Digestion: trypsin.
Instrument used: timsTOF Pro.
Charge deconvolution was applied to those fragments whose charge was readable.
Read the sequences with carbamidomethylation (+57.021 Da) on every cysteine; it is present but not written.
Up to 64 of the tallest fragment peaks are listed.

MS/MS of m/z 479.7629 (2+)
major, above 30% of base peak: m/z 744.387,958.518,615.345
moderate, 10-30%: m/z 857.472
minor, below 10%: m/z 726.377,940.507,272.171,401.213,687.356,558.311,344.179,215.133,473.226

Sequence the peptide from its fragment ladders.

The precursor at m/z 479.7629 with charge 2+ has a neutral mass of 957.511 Da.

From a start of water plus a proton (19.018), the y ions read from the C-terminal end:
y2 272.171: +253.153 = perhaps P + R (order unknown)
y3 401.213: +129.042 = E
y? 615.345: +214.132 = perhaps L/I + T (order unknown)
y? 744.387: +129.042 = E
y? 857.472: +113.085 = L/I
How far from the last y ion to MH+? 101.05 = T

Stepping through the b ions from the N-terminus, beginning from a proton (1.007):
b? 344.179: +343.172 = a gap, not read here
b? 558.311: +214.132 = perhaps L/I + T (order unknown)
b? 687.356: +129.045 = E
Gap between the last b ion and the whole peptide (MH+, less water): 253.15 = perhaps P + R (order unknown)

Sequence with mass gaps: TLE{214.132}E{253.153}. I and L are not distinguished.

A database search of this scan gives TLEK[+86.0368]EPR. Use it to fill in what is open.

Gap 214.132 -> K[+86.0368] (214.132)
Gap 253.153 -> PR (253.154)
Total: 957.513 Da calculated, 957.511 Da from the precursor.

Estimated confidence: 0.90
Ions assigned:
mz,ion
272.17,y2
344.18,b3
401.21,y3
473.23,internal EK[+86.0368]E
558.31,b4
615.35,y4
687.36,b5
726.38,y5-H2O
744.39,y5
857.47,y6
958.52,parent